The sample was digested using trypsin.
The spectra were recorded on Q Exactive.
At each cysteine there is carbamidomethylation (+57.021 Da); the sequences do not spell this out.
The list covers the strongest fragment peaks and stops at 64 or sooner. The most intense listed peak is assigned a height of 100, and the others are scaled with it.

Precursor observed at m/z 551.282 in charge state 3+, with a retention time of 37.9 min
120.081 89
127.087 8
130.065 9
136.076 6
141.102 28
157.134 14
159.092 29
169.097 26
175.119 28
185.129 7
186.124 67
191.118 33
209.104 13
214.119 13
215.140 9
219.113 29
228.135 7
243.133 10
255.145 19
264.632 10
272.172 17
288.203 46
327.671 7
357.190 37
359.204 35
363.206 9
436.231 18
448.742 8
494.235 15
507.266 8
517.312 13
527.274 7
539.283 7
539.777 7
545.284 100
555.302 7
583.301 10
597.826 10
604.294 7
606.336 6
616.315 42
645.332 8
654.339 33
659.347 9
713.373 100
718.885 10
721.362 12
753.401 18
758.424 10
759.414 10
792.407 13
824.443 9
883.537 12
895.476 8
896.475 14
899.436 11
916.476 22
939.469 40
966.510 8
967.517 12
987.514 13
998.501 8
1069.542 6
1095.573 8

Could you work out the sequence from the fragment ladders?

Precursor m/z 551.282 at 3+ works out to 1650.824 Da neutral mass.

y ladder as read from the C-terminus, with water plus a proton (19.018) as the base:
y1 175.119: +156.101 = R
y2 272.172: +97.053 = P
y3 359.204: +87.032 = S
y4 545.284: +186.080 = W
y5 616.315: +71.031 = A
y6 713.373: +97.058 = P
y(n) 899.436: +186.063 = possibly W, or A + D, or E + G (order not shown)
y(n) 998.501: +99.065 = V
y(n) 1069.542: +71.041 = A
From the last y ion up to MH+: 582.29 = a stretch of undetermined residues

With a proton (1.007) as the starting point, the b ladder from the N-terminus reads:
b2 219.113: +218.106 = possibly A + F (order not shown)
b(n) 583.301: +364.188 = a stretch of undetermined residues
b(n) 654.339: +71.038 = A
b(n) 753.401: +99.062 = V
b(n) 824.443: +71.042 = A
b(n) 939.469: +115.026 = D

Sequence with mass gaps: <gap 218.106><gap 364.188>AVADPAWSPR.

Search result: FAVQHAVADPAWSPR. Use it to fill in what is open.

218.106: FA, 218.106 by calculation
364.188: VQH, 364.186 by calculation
Whole peptide: calculated 1650.827 Da, measured 1650.824.

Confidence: 0.99
Peaks accounted for: 120.081 imm. F, 141.102 int(PA-28), 159.092 imm. W, 169.097 int(PA), 175.119 y1, 191.118 a2, 209.104 int(HA), 219.113 b2, 228.135 int(VQ), 255.145 y2-17, 264.632 y4-17^2+, 272.172 y2, 327.671 b6^2+, 357.190 y6^2+, 359.204 y3, 436.231 int(AVQH), 527.274 y4-18, 545.284 y4, 555.302 a5, 583.301 b5, 616.315 y5, 654.339 b6, 713.373 y6, 753.401 b7, 824.443 b8, 899.436 y8, 939.469 b9, 998.501 y9, 1069.542 y10